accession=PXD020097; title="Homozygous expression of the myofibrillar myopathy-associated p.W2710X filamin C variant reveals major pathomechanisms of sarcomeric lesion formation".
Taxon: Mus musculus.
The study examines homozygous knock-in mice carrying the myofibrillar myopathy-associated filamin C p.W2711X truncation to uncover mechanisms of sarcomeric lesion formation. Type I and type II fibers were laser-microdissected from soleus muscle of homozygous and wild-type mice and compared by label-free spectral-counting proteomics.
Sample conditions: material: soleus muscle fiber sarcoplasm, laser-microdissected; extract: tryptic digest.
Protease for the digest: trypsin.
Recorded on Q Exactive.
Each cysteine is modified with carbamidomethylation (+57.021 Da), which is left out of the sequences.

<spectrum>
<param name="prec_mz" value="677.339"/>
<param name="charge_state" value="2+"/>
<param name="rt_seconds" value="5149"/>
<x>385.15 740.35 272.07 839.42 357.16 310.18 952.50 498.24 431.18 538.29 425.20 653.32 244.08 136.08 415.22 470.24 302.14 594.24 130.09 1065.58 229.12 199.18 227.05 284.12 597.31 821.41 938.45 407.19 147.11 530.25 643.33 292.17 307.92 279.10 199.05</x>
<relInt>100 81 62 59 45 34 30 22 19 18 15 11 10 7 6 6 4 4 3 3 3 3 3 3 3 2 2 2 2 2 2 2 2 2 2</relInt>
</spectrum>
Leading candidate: CQILVSDIDYK [98%]
Calculated monoisotopic mass: 1352.6646 Da
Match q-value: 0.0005
Source protein: Nebulin (Neb, A0A571BF58)
Organism: Mus musculus
Residues the ladder does not order: C1-Q2
Annotated peaks: y1-17 (130.09); imm(Y) (136.08); y1 (147.11); internal-DI (229.12); b2-17 (272.07); internal-DY (279.10); internal-VSD-18 (284.12); y2-18 (292.17); internal-VSD (302.14); y2 (310.18); b3-17 (385.15); y3-18 (407.19); internal-LVSD (415.22); y3 (425.20); internal-SDID (431.18); b4-17 (498.24); y4 (538.29); b5-17 (597.31); y5 (653.32); y6 (740.35); y7-18 (821.41); y7 (839.42); y8 (952.50); y9 (1065.58)